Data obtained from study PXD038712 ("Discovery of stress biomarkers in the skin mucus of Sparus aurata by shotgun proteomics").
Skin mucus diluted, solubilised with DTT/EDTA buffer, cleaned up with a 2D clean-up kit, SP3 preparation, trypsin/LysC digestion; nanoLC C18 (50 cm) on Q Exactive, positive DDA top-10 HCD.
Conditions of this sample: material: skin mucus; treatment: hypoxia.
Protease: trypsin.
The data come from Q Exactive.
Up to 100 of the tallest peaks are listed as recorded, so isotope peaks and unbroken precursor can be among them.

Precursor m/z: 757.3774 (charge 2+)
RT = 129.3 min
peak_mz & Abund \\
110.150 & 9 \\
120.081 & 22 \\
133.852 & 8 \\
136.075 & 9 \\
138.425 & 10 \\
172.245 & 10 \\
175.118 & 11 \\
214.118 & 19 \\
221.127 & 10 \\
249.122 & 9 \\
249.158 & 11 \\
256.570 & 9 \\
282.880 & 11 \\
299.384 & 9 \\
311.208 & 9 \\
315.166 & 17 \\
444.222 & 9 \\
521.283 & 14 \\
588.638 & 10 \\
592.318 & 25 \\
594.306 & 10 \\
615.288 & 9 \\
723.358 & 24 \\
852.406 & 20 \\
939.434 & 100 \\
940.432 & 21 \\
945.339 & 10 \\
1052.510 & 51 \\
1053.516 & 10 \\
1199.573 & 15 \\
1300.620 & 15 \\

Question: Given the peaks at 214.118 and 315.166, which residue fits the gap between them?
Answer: The two peaks differ by 101.048; this matches threonine (T), residue mass 101.048.

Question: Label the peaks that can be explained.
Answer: 120.081: imm. F | 175.118: y1 | 214.118: b2 | 221.127: internal TF-CO | 249.122: internal TF | 315.166: b3 | 444.222: b4-H2O | 521.283: y4 | 592.318: y5 | 723.358: y6 | 852.406: y7 | 939.434: y8 | 940.432: y8 isotope | 1052.510: y9 | 1053.516: y9 isotope | 1199.573: y10 | 1300.620: y11

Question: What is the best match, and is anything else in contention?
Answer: VNTFISEMAAQFR
How sure: almost certain, 99%

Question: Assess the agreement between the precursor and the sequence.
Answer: Referenced to the computed m/z of 757.3770, the error is +0.5 ppm.

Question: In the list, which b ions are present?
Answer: b2 and b3.

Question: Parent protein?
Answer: Zinc finger protein RFP-like (LOC115587329, A0A671VFH7), residues 66 to 78; the same sequence is also encoded elsewhere (other genes: 38).

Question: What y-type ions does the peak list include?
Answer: y1, y4, y5, y6, y7, y8, y9, y10 and y11.